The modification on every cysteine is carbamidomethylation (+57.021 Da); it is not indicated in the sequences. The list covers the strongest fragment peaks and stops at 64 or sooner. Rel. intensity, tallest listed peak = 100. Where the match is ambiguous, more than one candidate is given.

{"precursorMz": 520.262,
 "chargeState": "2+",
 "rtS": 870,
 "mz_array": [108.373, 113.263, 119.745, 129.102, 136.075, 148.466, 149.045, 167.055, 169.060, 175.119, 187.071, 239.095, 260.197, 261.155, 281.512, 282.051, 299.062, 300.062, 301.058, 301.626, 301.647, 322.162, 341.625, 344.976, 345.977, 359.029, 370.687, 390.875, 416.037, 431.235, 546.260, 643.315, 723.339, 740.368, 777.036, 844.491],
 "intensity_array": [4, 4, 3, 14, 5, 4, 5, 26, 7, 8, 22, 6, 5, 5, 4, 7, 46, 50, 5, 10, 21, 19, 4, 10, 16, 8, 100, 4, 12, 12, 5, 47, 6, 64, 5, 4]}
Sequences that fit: {"EGIPPDQQR": 0.95}
Modified residues: none
Explained intensity: 50%
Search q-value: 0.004
Order not fixed by the main ion series: E1-G2
Ion assignments: 169.060 b2-H2O | 175.119 y1 | 187.071 b2 | 322.162 y5++ | 370.687 y6++ | 431.235 y3 | 546.260 y4 | 643.315 y5 | 723.339 y6-NH3 | 740.368 y6

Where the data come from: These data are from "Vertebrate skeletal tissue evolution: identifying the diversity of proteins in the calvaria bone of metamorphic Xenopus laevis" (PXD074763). The origin of the sample is Xenopus laevis. Sample details: material: calvaria bone (frontoparietal); time: stage NF60 (metamorphic tadpole). Digested with trypsin. Instrument = Q Exactive HF-X; fragmentation = HCD.